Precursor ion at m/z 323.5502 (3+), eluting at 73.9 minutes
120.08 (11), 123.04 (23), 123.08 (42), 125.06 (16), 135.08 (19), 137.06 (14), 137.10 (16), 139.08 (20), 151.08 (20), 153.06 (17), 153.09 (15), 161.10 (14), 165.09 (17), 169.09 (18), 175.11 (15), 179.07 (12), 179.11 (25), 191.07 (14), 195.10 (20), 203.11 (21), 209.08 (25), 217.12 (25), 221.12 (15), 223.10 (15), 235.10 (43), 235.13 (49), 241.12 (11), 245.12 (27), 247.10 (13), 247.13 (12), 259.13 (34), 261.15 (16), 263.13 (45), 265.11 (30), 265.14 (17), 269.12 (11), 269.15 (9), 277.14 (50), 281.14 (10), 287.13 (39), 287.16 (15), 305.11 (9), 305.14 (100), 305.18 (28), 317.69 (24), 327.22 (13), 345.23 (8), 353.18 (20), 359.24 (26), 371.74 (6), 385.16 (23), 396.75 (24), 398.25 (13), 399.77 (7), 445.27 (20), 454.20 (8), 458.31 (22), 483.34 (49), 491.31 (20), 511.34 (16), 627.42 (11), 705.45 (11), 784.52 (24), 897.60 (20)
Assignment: AVRALVARL
Conf.: 85%
Alternatives: none close
Modifications: none; Elemental formula: C43H81N15O10; Calculated mass: 967.6291 Da; Matched intensity: 12%; Bonds covered: 6 of 8; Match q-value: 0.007; Protein match: Alpha-N-acetylglucosaminidase (NAGLU, P54802); Protein positions: 31-39; Residues the ladder does not order: A7-L9
Fragment annotation: b(3) 327.22, y(3) 359.24, b(4) 398.25, y(7)++ 399.77, y(4) 458.31, a(5) 483.34, b(5) 511.34, y(8) 897.60

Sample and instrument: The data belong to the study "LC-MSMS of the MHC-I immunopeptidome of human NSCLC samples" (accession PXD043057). The biological source of the sample is Homo sapiens. The sample: material: lung tumor tissue; clinical group: non-small cell lung carcinoma; extract: MHC class I immunoprecipitation (W6/32), eluted peptides. The peptides were analyzed without enzymatic digestion. Data were collected on orbitrap.